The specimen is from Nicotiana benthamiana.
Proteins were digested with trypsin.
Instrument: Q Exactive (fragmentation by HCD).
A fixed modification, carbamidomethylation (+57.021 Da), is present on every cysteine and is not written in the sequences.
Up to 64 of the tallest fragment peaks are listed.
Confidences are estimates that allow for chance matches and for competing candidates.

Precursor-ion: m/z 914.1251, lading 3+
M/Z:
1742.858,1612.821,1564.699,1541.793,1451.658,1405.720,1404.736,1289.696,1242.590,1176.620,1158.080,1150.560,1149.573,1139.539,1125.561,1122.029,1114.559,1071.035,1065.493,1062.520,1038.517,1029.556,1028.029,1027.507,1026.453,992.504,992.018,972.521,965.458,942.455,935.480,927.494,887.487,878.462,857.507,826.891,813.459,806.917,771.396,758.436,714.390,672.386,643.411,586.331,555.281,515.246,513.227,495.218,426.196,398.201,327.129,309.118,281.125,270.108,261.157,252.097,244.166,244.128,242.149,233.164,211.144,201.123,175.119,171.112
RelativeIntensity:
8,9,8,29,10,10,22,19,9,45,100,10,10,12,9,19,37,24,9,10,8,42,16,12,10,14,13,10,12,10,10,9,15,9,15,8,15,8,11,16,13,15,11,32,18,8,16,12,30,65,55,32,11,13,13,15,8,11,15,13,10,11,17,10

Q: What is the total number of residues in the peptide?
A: It has 26 residues.

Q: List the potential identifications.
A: [-17.0265]-QASGVSSSALQEAHDIFGDVDELLLR, probability 0.90

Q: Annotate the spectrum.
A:
175.119  y1
643.411  y5
758.436  y6
857.507  y7
972.521  y8
1029.556  y9
1176.620  y10
1289.696  y11
1404.736  y12
1541.793  y13
771.396  y13²⁺
1612.821  y14
806.917  y14²⁺
935.480  y16²⁺
992.018  y17²⁺
1071.035  y19²⁺
1114.559  y20²⁺
1158.080  y21²⁺
270.108  b3
327.129  b4
426.196  b5
513.227  b6
1451.658  b15
1564.699  b16
1062.520  y19-NH3²⁺
1149.573  y21-NH3²⁺
252.097  b3-H2O
309.118  b4-H2O
495.218  b6-H2O
398.201  a5
233.164  internal-IF-CO
242.149  internal-LQ
244.128  internal-SGV
261.157  internal-IF

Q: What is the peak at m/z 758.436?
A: That peak, m/z 758.436, is y6: the last 6 residues (DELLLR), charge 1+.

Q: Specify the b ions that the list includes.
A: b3, b4, b5, b6, b15 and b16.

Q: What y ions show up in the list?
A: y1, y5, y6, y7, y8, y9, y10, y11, y12, y13, y14, y16, y17, y19, y20 and y21.

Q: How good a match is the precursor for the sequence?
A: Error +6.7 ppm vs. calculated m/z 914.1190.